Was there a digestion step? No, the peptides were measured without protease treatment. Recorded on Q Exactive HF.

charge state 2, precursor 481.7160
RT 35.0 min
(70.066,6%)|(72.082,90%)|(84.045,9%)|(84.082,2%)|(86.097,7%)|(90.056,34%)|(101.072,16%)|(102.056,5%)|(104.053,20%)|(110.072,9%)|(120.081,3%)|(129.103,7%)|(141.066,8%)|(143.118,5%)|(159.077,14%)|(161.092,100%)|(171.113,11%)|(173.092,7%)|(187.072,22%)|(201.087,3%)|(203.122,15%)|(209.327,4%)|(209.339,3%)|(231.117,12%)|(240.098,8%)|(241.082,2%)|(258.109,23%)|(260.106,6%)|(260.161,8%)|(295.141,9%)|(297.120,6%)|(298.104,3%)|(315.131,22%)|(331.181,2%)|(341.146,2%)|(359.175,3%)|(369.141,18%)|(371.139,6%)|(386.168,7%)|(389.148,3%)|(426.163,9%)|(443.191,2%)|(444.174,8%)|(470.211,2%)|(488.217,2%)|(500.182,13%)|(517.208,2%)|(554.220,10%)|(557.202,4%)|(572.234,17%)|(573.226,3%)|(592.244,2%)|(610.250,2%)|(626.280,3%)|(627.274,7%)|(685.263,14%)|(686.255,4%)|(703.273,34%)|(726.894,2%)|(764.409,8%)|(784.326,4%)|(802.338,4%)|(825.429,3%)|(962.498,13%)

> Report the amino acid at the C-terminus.
Alanine [A].

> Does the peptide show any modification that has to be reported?
No, none to report.

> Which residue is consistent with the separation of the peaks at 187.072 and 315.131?
They sit 128.059 apart, and that matches glutamine (Q) (residue mass 128.059).

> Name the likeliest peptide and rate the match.
1. GEQEGAMVAA (prob. 99%)

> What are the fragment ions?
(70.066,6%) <unknown>|(72.082,90%) <imm. V>|(84.045,9%) <imm. E-H2O>|(84.082,2%) <unknown>|(86.097,7%) <unknown>|(90.056,34%) <y1>|(101.072,16%) <imm. Q>|(102.056,5%) <imm. E>|(104.053,20%) <imm. M>|(110.072,9%) <unknown>|(120.081,3%) <unknown>|(129.103,7%) <unknown>|(141.066,8%) <unknown>|(143.118,5%) <internal VA-CO>|(159.077,14%) <a2>|(161.092,100%) <y2>|(171.113,11%) <internal VA>|(173.092,7%) <unknown>|(187.072,22%) <b2>|(201.087,3%) <unknown>|(203.122,15%) <internal MV-CO>|(209.327,4%) <unknown>|(209.339,3%) <unknown>|(231.117,12%) <internal MV>|(240.098,8%) <internal EQ-H2O>|(241.082,2%) <unknown>|(258.109,23%) <internal EQ>|(260.106,6%) <internal GAM>|(260.161,8%) <y3>|(295.141,9%) <unknown>|(297.120,6%) <b3-H2O>|(298.104,3%) <b3-NH3>|(315.131,22%) <b3>|(331.181,2%) <unknown>|(341.146,2%) <unknown>|(359.175,3%) <internal GAMV>|(369.141,18%) <unknown>|(371.139,6%) <unknown>|(386.168,7%) <internal QEGA>|(389.148,3%) <internal EGAM>|(426.163,9%) <b4-H2O>|(443.191,2%) <unknown>|(444.174,8%) <b4>|(470.211,2%) <unknown>|(488.217,2%) <unknown>|(500.182,13%) <unknown>|(517.208,2%) <unknown>|(554.220,10%) <b6-H2O>|(557.202,4%) <unknown>|(572.234,17%) <b6>|(573.226,3%) <unknown>|(592.244,2%) <unknown>|(610.250,2%) <unknown>|(626.280,3%) <unknown>|(627.274,7%) <unknown>|(685.263,14%) <b7-H2O>|(686.255,4%) <unknown>|(703.273,34%) <b7>|(726.894,2%) <unknown>|(764.409,8%) <unknown>|(784.326,4%) <b8-H2O>|(802.338,4%) <b8>|(825.429,3%) <unknown>|(962.498,13%) <unknown>

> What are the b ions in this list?
b2, b3, b4, b6, b7 and b8.